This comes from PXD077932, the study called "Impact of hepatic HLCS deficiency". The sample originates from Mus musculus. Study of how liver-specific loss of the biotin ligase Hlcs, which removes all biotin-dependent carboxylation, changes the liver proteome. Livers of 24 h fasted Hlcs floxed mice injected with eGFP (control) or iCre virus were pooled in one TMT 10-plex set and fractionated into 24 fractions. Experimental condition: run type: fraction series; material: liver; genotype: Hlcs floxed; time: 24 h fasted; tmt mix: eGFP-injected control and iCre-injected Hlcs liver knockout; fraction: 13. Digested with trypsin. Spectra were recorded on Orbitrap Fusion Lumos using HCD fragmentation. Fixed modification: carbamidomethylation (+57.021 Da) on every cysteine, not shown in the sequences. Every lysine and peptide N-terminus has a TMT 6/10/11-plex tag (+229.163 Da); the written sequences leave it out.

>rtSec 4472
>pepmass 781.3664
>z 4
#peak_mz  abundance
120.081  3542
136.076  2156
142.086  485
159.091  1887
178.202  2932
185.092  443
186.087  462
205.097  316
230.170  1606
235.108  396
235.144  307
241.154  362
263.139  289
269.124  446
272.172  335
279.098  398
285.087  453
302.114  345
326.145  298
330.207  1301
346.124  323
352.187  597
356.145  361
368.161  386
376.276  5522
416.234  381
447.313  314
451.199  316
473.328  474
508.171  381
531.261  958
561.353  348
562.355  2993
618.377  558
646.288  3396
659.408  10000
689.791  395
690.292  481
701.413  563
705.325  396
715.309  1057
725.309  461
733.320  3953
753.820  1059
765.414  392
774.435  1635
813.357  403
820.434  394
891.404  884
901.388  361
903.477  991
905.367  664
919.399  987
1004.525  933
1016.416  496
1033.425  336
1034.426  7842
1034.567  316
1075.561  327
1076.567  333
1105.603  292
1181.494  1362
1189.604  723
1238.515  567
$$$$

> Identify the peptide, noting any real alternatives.
- GEDDSWDFGTGAGFYVNATEDPWK [high, 99%]

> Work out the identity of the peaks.
| m/z | ion |
|---|---|
| 376.276 | y1 |
| 562.355 | y2 |
| 659.408 | y3 |
| 330.207 | y3++ |
| 774.435 | y4 |
| 903.477 | y5 |
| 1004.525 | y6 |
| 1075.561 | y7 |
| 1189.604 | y8 |
| 416.234 | b2 |
| 531.261 | b3 |
| 646.288 | b4 |
| 733.320 | b5 |
| 919.399 | b6 |
| 1034.426 | b7 |
| 1181.494 | b8 |
| 1238.515 | b9 |
| 715.309 | b5-H2O |
| 901.388 | b6-H2O |
| 1016.416 | b7-H2O |
| 705.325 | a5 |
| 891.404 | a6 |
| 186.087 | internal NA |
| 205.097 | internal FG |
| 235.144 | internal YV-CO |
| 263.139 | internal YV |
| 302.114 | internal WD |
| 346.124 | internal TED |
| 368.161 | internal GFY |
| 120.081 | immonium F |
| 136.076 | immonium Y |
| 159.091 | immonium W |
| 230.170 | intact tag |
| 1076.567 | y7 iso1 |

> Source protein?
S-formylglutathione hydrolase (Esd, Q9R0P3), residues 92 to 115.

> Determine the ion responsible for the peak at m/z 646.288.
m/z 646.288: b4, the first 4 residues (GEDD), charge 1+.

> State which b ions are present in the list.
b2, b3, b4, b5, b6, b7, b8 and b9.